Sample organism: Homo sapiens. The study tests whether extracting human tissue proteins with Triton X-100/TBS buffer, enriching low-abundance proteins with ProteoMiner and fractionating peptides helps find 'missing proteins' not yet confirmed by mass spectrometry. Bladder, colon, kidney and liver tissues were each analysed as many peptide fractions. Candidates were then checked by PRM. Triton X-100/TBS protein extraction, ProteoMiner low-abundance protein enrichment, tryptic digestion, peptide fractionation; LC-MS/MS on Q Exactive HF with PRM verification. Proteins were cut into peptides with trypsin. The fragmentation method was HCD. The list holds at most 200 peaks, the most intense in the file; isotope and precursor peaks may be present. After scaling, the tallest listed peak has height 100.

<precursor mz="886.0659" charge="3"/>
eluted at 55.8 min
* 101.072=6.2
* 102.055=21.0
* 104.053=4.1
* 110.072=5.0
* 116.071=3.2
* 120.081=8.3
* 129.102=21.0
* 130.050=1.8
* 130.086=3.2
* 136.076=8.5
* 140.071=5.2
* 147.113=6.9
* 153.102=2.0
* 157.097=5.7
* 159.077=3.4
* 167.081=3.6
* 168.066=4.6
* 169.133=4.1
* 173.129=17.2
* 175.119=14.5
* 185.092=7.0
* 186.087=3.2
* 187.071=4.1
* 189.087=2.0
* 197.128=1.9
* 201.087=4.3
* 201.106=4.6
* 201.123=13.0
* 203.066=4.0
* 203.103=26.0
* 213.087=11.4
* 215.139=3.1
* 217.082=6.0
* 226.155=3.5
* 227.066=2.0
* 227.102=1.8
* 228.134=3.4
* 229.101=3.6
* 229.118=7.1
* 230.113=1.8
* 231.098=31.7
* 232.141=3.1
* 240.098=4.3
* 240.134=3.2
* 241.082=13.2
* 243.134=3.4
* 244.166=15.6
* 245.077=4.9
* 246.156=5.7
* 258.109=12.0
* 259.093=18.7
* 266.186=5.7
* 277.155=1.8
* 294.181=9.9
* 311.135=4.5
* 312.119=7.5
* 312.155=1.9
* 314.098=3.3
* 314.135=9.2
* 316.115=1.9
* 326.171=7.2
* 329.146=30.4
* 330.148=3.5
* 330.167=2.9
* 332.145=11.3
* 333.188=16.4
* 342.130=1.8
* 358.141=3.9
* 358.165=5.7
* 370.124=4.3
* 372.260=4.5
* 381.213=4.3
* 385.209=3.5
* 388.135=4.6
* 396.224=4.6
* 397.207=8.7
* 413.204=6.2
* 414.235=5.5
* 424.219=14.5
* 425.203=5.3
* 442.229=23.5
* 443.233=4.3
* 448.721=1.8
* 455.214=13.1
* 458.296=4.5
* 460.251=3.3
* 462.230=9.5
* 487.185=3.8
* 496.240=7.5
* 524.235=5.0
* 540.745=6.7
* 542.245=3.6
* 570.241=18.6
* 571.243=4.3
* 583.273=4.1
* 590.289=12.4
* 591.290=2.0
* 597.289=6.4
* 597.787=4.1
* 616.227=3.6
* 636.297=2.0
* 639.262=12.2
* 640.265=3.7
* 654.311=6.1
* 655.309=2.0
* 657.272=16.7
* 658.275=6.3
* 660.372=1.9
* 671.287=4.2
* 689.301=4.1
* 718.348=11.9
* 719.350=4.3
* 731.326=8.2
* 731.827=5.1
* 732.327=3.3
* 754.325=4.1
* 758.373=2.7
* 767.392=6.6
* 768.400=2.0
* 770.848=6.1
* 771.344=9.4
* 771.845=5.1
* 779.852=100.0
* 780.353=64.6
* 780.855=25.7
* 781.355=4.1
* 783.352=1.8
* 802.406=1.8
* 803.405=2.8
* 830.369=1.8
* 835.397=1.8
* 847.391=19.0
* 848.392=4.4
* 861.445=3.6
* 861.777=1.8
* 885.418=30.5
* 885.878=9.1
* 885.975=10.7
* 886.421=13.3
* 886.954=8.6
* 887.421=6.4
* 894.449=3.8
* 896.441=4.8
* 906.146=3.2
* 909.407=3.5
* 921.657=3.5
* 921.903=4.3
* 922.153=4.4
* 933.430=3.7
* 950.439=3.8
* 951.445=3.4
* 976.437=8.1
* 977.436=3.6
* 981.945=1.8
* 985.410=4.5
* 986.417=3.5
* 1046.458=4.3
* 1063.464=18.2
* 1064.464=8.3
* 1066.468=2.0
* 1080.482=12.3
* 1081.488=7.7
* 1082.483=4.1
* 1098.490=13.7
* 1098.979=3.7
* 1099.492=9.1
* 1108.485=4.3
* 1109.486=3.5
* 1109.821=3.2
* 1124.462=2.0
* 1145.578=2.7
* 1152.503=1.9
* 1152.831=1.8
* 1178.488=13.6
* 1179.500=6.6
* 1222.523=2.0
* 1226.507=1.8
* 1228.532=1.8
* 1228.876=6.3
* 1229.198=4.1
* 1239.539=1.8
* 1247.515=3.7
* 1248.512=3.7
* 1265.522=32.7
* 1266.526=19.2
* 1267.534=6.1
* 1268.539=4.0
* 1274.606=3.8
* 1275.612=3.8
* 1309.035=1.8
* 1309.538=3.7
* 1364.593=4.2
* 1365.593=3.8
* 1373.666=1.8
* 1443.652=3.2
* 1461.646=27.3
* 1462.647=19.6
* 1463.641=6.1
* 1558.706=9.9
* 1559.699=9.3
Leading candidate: QEAIPDLEDSPPVSDSEEQQESAR (prob. 0.99)
Modified residues: none | Molecular formula: C108H170N30O48 | Mass error: -0.9 ppm | Species: Homo sapiens
Marked peaks: a(1) 101.072, Imm-E 102.055, internal-SP-CO 157.097, internal-SA 159.077, internal-SP-H2O 167.081, internal-PV-CO 169.133, y(1) 175.119, internal-SP 185.092, internal-SE-CO 189.087, internal-PV 197.128, internal-EA 201.087, internal-DL-CO 201.123, internal-DS 203.066, internal-PD 213.087, internal-LE-CO 215.139, internal-SE 217.082, internal-ED-H2O 227.066, internal-DL 229.118, a(2) 230.113, internal-EE-CO 231.098, b(2)-H2O 240.098, b(2)-NH3 241.082, internal-LE 243.134, internal-ED 245.077, y(2) 246.156, b(2) 258.109, internal-EE 259.093, internal-PPV 294.181, b(3)-H2O 311.135, b(3)-NH3 312.119, internal-IPD 326.171, b(3) 329.146, b(3) isotope 330.148, y(3) 333.188, internal-SPPV 381.213, internal-AIPD 397.207, a(4) 414.235, b(4)-H2O 424.219, b(4)-NH3 425.203, b(4) 442.229, b(4) isotope 443.233, internal-PDLE 455.214, y(4) 462.230, internal-PPVSD 496.240, internal-PDLED 570.241, internal-PDLED isotope 571.243, internal-PPVSDS 583.273, y(5) 590.289, y(5) isotope 591.290, b(6)-H2O 636.297, b(6) 654.311, b(6) isotope 655.309, internal-PDLEDS 657.272, internal-PDLEDS isotope 658.275, y(6) 718.348, y(6) isotope 719.350, y(13)++ 731.326, y(13)++ isotope 731.827, y(13)++ 2nd isotope 732.327, b(7) 767.392, b(7) isotope 768.400, y(14)-H2O++ 770.848, y(14)-NH3++ 771.344, y(14)-NH3++ isotope 771.845, y(14)++ 779.852, y(14)++ isotope 780.353, y(14)++ 2nd isotope 780.855, y(14)++ 3rd isotope 781.355, y(7)-NH3 830.369, y(7) 847.391, y(7) isotope 848.392, b(8) 896.441, y(8) 976.437, y(8) isotope 977.436, y(9) 1063.464, y(9) isotope 1064.464, b(10)-H2O 1080.482, b(10)-H2O isotope 1081.488, b(10)-H2O 2nd isotope 1082.483, b(10) 1098.490, b(10) isotope 1099.492, y(10) 1178.488, y(10) isotope 1179.500, y(11)-H2O 1247.515, y(11)-H2O isotope 1248.512, y(11) 1265.522, y(11) isotope 1266.526, y(11) 2nd isotope 1267.534, y(11) 3rd isotope 1268.539, y(12) 1364.593, y(12) isotope 1365.593, b(13)-H2O 1373.666, y(13) 1461.646, y(13) isotope 1462.647, y(13) 2nd isotope 1463.641, y(14) 1558.706, y(14) isotope 1559.699